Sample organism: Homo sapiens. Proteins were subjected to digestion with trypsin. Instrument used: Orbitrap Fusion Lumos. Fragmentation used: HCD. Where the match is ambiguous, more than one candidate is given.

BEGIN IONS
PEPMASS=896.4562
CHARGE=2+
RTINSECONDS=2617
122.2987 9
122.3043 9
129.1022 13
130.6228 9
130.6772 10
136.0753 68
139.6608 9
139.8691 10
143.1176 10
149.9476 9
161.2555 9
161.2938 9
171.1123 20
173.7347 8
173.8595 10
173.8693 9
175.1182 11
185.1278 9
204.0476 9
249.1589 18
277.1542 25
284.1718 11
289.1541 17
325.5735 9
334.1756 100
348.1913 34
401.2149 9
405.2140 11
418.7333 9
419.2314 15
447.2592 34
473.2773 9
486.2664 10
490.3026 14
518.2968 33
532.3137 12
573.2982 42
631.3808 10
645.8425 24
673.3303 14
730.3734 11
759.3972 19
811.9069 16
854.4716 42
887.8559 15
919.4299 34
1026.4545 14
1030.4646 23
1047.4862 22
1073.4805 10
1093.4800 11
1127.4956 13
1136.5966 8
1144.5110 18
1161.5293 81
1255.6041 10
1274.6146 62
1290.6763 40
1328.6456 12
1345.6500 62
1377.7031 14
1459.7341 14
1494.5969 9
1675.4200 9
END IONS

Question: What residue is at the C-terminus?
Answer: Residue: lysine (K).

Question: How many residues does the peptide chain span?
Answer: It contains 16 residues.

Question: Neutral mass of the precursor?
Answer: By the relation M = (m/z − 1.00728) × 2, M is 1790.898 Da.

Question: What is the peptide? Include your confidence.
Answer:
1. AVYLALNQC[Carbamidomethyl]SVSTTHK (99%)

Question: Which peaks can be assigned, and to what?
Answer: y2 = 284.17, y4 = 486.27, y5 = 573.30, y7 = 759.40, y8 = 919.43, y9 = 1047.49, y10 = 1161.53, y11 = 1274.61, y12 = 1345.65, y12++ = 673.33, b2 = 171.11, b3 = 334.18, b4 = 447.26, b5 = 518.30, b6 = 631.38, y1-H2O = 129.10, y9-NH3 = 1030.46, y10-NH3 = 1144.51, a2 = 143.12, a5 = 490.30, int(LA) = 185.13, int(YL-CO) = 249.16, int(YL) = 277.15, int(YLA) = 348.19, Imm-Y = 136.08

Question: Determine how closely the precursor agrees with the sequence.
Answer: That is an error of -0.4 ppm, since the calculated m/z is 896.4565.